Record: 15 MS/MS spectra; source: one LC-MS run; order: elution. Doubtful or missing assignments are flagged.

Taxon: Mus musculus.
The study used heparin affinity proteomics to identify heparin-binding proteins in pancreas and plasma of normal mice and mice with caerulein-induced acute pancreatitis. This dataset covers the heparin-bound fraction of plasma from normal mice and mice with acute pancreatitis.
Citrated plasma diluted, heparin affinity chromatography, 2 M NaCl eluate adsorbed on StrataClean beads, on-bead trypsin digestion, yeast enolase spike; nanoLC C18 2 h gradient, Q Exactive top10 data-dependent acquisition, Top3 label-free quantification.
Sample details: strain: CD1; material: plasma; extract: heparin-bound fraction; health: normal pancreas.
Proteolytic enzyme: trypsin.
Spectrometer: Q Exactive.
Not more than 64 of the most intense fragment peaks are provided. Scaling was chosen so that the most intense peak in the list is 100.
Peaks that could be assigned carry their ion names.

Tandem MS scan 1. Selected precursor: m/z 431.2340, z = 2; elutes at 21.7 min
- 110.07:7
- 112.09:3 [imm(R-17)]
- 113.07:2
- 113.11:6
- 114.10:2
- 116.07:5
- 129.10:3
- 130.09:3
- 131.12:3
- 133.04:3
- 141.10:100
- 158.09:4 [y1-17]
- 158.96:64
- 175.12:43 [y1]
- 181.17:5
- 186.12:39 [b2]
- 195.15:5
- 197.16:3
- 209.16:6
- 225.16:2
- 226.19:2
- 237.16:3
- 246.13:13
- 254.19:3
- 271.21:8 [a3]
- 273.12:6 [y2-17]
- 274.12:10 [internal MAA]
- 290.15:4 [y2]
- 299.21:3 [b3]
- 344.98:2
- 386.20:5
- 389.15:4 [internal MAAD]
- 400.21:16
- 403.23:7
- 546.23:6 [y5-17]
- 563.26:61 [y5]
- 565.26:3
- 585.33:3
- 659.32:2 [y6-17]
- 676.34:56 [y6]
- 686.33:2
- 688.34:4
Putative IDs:
1. KGLMAADR (confidence 80%)
2. other (confidence 20%)

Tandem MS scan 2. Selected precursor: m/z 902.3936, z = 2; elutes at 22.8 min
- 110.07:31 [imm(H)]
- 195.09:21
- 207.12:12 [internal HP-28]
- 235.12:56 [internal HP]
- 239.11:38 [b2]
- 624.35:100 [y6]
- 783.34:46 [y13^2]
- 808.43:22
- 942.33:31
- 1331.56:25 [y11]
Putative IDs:
1. THPHSC[Carbamidomethyl]C[Carbamidomethyl]HYPPSPAR (confidence 60%)
2. other (confidence 40%)

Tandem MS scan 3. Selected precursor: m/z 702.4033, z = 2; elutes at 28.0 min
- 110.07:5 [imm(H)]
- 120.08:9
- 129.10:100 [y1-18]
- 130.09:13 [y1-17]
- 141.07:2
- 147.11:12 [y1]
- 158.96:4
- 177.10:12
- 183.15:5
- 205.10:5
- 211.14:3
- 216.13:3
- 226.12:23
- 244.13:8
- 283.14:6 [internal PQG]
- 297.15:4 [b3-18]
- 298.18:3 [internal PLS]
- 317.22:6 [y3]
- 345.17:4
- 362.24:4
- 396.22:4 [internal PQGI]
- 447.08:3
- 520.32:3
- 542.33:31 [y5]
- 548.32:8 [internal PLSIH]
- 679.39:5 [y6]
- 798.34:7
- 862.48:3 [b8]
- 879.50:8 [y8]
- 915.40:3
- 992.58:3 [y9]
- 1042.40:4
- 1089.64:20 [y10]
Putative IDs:
1. ADKPLSIHPQGIK (confidence 99%)
Calculated monoisotopic mass: 1402.7932 Da | Share of listed intensity explained: 69% | Bond coverage: 7 of 12 | Source protein: Coagulation factor V (F5, O88783) | Species: Mus musculus

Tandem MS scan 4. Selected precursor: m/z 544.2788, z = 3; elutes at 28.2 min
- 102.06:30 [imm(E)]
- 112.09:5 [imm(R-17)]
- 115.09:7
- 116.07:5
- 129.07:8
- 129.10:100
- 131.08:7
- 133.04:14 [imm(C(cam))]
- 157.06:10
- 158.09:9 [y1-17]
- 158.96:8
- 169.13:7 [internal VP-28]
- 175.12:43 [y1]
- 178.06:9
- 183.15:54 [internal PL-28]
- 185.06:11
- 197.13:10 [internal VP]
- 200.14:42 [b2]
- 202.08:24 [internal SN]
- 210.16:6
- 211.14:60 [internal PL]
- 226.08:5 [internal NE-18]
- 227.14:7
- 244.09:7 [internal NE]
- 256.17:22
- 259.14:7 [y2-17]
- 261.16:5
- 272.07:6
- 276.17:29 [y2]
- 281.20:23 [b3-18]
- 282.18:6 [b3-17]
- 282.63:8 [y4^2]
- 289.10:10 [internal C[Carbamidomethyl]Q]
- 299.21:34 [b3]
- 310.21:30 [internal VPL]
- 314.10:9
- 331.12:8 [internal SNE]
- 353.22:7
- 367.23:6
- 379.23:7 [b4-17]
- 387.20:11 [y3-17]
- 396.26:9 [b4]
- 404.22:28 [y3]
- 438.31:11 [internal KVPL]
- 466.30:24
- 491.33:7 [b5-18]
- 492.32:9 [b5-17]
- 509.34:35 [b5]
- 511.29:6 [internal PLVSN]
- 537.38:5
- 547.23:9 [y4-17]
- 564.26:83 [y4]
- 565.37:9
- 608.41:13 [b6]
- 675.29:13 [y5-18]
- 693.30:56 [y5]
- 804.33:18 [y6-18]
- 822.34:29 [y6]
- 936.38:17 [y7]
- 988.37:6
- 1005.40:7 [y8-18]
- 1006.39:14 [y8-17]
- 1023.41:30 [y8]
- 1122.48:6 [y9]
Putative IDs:
1. AKVPLVSNEEC[Carbamidomethyl]QTR (confidence 98%)
Calculated monoisotopic mass: 1629.8145 Da | Share of listed intensity explained: 76% | Bond coverage: 12 of 13 | Source protein: Coagulation factor XI (F11, Q91Y47) | Species: Mus musculus

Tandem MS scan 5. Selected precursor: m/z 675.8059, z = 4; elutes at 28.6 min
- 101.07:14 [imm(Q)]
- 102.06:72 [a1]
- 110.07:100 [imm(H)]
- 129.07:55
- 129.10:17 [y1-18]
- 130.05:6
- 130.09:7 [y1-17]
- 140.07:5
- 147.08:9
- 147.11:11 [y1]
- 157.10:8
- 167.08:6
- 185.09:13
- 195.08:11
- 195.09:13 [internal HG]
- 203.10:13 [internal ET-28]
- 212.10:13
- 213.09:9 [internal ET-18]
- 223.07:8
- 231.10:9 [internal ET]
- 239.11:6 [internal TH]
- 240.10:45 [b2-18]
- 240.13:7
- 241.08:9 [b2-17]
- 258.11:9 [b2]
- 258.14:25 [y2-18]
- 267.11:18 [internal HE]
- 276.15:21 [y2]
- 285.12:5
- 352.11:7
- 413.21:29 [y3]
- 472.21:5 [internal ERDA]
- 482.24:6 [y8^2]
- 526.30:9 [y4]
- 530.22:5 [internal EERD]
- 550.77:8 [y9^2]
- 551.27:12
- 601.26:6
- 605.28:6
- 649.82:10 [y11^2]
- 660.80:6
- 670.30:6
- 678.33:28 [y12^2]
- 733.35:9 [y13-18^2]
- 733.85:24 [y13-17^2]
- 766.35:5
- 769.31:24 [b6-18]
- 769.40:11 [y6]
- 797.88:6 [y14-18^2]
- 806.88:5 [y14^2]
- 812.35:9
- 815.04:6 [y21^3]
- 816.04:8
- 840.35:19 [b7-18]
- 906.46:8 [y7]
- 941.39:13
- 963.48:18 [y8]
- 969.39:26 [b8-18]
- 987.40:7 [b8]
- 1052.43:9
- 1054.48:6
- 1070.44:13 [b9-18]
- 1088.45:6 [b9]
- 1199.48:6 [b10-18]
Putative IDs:
1. EQEERDAETEQGPTHGHGWLHEK (confidence 99%)
Calculated monoisotopic mass: 2699.1960 Da | Share of listed intensity explained: 74% | Bond coverage: 13 of 22 | Source protein: Kininogen-1 (Kng1, O08677) | Species: Mus musculus

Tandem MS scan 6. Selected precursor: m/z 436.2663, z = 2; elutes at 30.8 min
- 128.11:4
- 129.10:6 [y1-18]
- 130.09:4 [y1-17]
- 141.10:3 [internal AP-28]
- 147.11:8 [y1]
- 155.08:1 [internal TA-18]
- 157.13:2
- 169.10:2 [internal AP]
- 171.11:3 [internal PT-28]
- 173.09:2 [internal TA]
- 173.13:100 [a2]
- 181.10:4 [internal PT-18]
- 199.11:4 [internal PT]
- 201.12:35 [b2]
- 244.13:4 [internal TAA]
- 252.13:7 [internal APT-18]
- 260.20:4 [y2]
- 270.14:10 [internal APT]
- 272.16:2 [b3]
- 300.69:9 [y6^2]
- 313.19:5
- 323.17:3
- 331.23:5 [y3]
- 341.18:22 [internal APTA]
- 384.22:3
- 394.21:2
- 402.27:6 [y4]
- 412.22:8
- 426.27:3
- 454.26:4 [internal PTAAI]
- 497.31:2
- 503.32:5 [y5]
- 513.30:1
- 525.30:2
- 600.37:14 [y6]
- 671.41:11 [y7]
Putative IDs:
1. SLAPTAAIK (confidence 99%)
Calculated monoisotopic mass: 870.5175 Da | Share of listed intensity explained: 89% | Bond coverage: 7 of 8 | Source protein: Inter-alpha-trypsin inhibitor heavy chain H2 (Itih2, Q61703) | Species: Mus musculus

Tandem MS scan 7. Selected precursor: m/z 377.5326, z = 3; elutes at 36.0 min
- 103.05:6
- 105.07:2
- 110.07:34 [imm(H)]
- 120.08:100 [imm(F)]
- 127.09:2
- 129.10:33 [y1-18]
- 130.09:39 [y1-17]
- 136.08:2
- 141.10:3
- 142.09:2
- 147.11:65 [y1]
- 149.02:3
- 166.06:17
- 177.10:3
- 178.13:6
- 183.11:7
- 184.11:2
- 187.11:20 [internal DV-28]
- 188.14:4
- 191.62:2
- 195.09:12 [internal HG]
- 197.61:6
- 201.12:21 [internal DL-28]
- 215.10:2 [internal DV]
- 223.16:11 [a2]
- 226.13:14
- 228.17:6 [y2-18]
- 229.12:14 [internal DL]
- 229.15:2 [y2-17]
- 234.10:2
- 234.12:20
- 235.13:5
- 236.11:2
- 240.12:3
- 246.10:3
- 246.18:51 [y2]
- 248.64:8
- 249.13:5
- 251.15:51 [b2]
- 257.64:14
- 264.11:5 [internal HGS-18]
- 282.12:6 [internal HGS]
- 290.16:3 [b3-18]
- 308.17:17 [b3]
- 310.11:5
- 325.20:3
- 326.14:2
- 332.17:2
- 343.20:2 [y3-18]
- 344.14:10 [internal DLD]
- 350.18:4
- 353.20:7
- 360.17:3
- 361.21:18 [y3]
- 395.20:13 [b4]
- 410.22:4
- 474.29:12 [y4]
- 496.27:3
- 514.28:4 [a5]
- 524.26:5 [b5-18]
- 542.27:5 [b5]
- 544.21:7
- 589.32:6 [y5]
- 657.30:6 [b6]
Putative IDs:
1. LHGSFDLDVK (confidence 99%)
Calculated monoisotopic mass: 1129.5768 Da | Share of listed intensity explained: 76% | Bond coverage: 8 of 9 | Source protein: Lipopolysaccharide-binding protein (Lbp, Q61805) | Species: Mus musculus

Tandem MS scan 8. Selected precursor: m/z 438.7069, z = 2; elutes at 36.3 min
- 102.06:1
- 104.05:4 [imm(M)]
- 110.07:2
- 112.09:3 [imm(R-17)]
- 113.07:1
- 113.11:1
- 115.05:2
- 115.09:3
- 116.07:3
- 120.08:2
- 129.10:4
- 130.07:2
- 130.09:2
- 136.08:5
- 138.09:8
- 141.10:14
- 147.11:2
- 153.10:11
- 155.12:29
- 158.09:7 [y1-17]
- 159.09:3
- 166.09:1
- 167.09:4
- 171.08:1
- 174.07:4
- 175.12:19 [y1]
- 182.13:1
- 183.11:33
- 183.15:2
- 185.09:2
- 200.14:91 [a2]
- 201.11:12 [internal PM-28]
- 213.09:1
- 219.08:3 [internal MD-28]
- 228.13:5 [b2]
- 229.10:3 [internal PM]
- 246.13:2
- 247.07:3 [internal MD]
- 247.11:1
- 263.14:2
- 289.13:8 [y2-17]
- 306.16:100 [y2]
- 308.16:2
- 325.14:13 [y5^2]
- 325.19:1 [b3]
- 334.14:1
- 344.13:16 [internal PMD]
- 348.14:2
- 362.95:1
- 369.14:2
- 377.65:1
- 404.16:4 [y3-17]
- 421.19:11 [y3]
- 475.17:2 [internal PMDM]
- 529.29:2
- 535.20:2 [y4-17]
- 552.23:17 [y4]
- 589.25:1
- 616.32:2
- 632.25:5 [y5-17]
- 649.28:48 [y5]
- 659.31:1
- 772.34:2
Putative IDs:
1. NLPMDMR (confidence 99%)
Calculated monoisotopic mass: 875.3993 Da | Share of listed intensity explained: 69% | Bond coverage: 5 of 6 | Source protein: Coagulation factor V (F5, O88783) | Species: Mus musculus

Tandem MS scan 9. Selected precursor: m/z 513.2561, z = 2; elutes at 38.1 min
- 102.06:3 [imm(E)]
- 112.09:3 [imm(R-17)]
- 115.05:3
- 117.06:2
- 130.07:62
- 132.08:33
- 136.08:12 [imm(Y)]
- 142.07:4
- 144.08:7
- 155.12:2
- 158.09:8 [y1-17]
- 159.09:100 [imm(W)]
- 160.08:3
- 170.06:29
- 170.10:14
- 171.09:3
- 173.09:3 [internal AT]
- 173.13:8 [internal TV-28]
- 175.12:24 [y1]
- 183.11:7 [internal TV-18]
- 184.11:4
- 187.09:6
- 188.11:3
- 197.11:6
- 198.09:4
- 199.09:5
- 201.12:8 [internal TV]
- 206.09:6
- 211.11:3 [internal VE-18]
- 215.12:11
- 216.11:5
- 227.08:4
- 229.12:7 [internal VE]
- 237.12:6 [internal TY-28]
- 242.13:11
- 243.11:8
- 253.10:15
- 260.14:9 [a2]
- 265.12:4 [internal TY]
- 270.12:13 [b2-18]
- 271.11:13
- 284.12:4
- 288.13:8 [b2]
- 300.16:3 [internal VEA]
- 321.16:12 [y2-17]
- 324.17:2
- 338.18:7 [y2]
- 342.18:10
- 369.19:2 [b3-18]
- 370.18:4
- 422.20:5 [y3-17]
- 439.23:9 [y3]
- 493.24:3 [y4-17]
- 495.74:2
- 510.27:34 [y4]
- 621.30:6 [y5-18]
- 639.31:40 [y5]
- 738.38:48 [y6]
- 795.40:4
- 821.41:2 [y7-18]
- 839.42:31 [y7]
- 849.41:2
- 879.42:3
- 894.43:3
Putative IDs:
1. WTVEATYR (confidence 99%)
Calculated monoisotopic mass: 1024.4978 Da | Share of listed intensity explained: 59% | Bond coverage: 7 of 7 | Source protein: Coagulation factor XII (F12, Q80YC5) | Species: Mus musculus

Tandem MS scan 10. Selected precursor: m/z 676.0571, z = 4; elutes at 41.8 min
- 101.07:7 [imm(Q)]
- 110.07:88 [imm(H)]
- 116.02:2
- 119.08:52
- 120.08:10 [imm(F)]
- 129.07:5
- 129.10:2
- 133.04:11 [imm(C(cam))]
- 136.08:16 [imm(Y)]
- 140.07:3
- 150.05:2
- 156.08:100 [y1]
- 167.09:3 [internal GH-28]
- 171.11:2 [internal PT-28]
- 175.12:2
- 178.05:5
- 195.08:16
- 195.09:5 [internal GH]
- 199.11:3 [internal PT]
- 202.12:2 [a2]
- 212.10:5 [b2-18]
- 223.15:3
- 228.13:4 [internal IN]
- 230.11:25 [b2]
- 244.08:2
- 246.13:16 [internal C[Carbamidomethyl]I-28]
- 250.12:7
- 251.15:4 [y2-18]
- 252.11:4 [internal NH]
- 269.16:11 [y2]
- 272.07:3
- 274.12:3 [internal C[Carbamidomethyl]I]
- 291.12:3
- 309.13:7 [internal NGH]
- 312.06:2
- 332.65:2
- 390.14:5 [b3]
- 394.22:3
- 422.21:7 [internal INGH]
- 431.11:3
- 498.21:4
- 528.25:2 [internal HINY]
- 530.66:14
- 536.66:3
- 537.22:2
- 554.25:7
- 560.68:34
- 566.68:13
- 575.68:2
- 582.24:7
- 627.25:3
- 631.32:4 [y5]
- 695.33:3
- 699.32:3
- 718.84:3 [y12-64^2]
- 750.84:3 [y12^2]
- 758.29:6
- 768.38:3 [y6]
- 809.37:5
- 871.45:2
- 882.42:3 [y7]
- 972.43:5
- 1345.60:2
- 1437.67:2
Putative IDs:
1. TQC[Carbamidomethyl]INGHINYPTC[Carbamidomethyl]M[Oxidation]LNHNTFIH (confidence 90%)
Calculated monoisotopic mass: 2700.1995 Da | Share of listed intensity explained: 60% | Bond coverage: 8 of 21 | Source protein: Complement factor H-related 1 (Cfhr1, Q61406) | Species: Mus musculus

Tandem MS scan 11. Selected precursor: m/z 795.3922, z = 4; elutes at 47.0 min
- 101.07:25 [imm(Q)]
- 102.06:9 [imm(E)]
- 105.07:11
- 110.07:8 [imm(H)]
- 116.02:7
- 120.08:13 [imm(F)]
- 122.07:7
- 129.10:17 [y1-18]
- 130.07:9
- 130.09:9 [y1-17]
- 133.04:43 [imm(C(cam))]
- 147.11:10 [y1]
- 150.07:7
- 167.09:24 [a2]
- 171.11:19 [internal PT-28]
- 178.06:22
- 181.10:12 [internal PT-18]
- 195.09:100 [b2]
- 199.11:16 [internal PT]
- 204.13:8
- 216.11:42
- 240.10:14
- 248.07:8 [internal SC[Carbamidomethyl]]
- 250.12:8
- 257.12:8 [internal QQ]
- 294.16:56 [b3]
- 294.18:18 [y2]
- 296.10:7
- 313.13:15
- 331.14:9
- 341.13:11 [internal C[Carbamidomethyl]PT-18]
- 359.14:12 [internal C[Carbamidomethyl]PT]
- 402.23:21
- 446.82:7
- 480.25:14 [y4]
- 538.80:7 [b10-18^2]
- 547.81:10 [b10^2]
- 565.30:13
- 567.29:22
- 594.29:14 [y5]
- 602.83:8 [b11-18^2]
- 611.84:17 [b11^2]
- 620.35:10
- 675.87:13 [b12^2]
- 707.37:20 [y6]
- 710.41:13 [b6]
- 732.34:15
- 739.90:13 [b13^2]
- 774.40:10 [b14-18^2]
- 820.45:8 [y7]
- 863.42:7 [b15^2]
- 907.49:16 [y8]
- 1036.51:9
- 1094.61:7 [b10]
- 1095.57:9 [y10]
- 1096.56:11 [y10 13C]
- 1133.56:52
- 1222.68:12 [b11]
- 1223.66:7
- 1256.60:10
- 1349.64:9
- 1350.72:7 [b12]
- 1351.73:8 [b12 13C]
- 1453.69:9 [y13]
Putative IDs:
1. GHVLFRPTVSQQQSC[Carbamidomethyl]PTC[Carbamidomethyl]STSLLNGEFK (confidence 99%)
Calculated monoisotopic mass: 3177.5336 Da | Share of listed intensity explained: 65% | Bond coverage: 16 of 27 | Source protein: Inter-alpha-trypsin inhibitor heavy chain H1 (Itih1, Q61702) | Species: Mus musculus

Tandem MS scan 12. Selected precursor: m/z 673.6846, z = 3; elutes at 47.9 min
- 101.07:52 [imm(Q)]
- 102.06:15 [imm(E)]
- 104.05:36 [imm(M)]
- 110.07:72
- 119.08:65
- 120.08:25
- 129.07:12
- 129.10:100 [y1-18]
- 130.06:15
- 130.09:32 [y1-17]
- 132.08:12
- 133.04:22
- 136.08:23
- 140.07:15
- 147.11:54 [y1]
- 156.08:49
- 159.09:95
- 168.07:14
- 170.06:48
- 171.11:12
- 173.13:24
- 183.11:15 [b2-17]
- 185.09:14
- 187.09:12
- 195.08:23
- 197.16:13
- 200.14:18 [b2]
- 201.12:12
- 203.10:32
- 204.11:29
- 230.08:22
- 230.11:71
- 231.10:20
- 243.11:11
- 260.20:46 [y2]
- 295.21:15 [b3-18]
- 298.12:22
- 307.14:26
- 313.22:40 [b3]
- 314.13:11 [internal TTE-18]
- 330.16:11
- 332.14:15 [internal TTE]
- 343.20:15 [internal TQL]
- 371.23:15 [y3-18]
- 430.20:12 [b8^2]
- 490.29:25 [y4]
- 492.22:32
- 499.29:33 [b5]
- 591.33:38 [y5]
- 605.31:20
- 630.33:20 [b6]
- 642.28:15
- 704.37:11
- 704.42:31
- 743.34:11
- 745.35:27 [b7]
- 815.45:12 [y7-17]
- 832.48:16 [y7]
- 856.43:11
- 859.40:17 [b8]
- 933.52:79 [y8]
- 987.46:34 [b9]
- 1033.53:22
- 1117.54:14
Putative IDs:
1. KAIGEMDNQVTQLTTELK (confidence 99%)
Calculated monoisotopic mass: 2018.0354 Da | Share of listed intensity explained: 44% | Bond coverage: 13 of 17 | Source protein: Collectin-11 (Colec11, Q3SXB8) | Species: Mus musculus

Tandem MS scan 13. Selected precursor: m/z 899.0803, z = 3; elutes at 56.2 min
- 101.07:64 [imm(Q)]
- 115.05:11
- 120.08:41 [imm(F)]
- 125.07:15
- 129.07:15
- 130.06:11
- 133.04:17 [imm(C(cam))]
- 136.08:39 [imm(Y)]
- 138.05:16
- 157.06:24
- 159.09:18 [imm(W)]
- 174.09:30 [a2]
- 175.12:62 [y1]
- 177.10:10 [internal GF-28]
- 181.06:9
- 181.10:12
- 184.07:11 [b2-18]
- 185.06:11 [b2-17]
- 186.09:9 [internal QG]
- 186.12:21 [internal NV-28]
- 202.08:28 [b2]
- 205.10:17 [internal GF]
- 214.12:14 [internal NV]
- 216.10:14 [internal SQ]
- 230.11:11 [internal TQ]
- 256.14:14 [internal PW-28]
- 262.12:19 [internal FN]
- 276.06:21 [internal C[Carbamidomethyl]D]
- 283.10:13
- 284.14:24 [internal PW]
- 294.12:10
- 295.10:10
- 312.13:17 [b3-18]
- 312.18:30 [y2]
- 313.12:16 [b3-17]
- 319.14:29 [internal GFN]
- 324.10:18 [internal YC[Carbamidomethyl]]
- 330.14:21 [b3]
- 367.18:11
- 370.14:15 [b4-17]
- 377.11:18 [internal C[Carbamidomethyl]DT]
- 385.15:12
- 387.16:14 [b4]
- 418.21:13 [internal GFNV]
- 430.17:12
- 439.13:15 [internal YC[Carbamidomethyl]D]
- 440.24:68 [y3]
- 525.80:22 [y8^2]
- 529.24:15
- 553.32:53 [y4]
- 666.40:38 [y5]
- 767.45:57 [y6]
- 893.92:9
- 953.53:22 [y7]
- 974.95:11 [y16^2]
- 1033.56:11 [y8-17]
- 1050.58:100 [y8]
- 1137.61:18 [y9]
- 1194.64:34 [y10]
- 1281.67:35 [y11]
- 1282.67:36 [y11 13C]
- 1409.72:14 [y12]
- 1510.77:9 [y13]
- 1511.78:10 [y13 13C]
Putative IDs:
1. NSQGFNVYC[Carbamidomethyl]DTQSGSPWTLIQHR (confidence 99%)
Calculated monoisotopic mass: 2694.2245 Da | Share of listed intensity explained: 86% | Bond coverage: 17 of 22 | Source protein: Angiopoietin-related protein 3 (Angptl3, Q9R182) | Species: Mus musculus

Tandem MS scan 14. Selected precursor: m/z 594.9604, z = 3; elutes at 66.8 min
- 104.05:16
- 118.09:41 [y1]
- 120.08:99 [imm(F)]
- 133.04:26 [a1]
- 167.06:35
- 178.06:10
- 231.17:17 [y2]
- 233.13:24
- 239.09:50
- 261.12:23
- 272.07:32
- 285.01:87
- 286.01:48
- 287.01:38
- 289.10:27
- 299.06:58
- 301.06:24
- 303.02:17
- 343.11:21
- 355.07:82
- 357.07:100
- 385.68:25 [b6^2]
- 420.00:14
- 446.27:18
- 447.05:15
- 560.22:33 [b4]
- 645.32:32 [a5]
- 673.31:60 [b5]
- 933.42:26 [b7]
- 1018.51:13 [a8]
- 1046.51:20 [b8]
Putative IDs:
1. C[Carbamidomethyl]RDQLPYIC[Carbamidomethyl]QFAIV (confidence 99%)
Calculated monoisotopic mass: 1781.8593 Da | Share of listed intensity explained: 35% | Bond coverage: 7 of 13 | Source protein: Tetranectin (Clec3b, P43025) | Species: Mus musculus

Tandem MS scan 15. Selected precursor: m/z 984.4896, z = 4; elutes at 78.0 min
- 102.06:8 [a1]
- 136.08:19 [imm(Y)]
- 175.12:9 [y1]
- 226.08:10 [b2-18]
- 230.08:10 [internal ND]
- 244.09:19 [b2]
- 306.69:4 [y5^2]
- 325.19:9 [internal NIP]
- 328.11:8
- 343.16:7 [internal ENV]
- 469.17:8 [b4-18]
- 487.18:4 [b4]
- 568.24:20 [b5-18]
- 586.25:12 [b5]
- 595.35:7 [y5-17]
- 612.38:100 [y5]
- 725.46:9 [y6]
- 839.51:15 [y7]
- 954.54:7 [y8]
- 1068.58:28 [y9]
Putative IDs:
1. ENENVINEYSSILEDQRLYIDETVNDNIPLNLR (confidence 90%)
Calculated monoisotopic mass: 3933.9232 Da | Share of listed intensity explained: 97% | Bond coverage: 9 of 32 | Source protein: Fibrinogen beta chain (Fgb, Q8K0E8) | Species: Mus musculus